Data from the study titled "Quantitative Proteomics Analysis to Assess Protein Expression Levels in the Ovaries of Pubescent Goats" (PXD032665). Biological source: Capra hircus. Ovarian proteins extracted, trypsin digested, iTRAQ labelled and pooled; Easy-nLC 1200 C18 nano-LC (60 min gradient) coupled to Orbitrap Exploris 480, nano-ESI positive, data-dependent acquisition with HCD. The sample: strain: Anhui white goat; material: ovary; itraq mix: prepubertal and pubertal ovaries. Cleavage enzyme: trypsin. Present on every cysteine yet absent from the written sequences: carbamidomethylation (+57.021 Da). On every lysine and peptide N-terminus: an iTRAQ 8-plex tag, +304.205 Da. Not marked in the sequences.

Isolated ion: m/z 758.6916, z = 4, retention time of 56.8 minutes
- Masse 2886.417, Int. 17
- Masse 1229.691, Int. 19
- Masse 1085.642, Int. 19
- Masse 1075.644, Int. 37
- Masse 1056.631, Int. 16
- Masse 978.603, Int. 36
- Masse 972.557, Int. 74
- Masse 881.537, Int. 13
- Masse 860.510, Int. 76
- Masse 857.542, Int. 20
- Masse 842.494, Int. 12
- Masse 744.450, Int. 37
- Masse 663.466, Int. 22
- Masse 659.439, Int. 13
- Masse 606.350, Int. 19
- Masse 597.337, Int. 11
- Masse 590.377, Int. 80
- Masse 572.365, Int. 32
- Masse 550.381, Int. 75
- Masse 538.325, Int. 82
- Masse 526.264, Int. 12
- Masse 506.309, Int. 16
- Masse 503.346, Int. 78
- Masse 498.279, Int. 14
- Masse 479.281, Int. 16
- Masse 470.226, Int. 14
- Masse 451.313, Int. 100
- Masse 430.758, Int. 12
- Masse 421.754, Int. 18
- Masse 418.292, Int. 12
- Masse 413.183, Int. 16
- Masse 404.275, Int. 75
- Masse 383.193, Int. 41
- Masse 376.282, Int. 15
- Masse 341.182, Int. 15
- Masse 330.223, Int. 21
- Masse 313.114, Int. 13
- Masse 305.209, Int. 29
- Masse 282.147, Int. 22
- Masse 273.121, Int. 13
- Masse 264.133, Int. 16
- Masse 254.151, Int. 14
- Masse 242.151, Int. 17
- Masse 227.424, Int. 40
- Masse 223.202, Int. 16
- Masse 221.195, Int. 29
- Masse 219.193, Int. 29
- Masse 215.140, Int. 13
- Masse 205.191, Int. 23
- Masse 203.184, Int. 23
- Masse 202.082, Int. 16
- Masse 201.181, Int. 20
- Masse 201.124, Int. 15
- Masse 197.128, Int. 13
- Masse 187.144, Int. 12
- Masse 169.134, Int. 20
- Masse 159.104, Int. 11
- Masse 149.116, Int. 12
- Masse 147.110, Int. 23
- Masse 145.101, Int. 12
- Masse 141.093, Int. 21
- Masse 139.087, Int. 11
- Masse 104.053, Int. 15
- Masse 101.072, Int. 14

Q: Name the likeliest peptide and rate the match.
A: VVSPGIDLSGLTLQSNAPPSMLVK
Match confidence: 0.90

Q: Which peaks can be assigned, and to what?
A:
451.313	y1
550.381	y2
663.466	y3
881.537	y5
978.603	y6
1075.644	y7
538.325	y7²⁺
404.275	b1
503.346	b2
590.377	b3
744.450	b5
857.542	b6
972.557	b7
1085.642	b8
1229.691	b10
572.365	b3-H2O
376.282	a1
202.082	internal-SN
341.182	internal-VSPG
383.193	internal-PGID
413.183	internal-PPSM
526.264	internal-PPSML
101.072	Q immonium
104.053	M immonium
305.209	intact tag

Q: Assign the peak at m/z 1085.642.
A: The m/z 1085.642 peak is b8, meaning the first 8 residues (VVSPGIDL), charge 1+.

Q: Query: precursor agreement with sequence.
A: Error in ppm: +4.1 (calculated m/z 758.6885).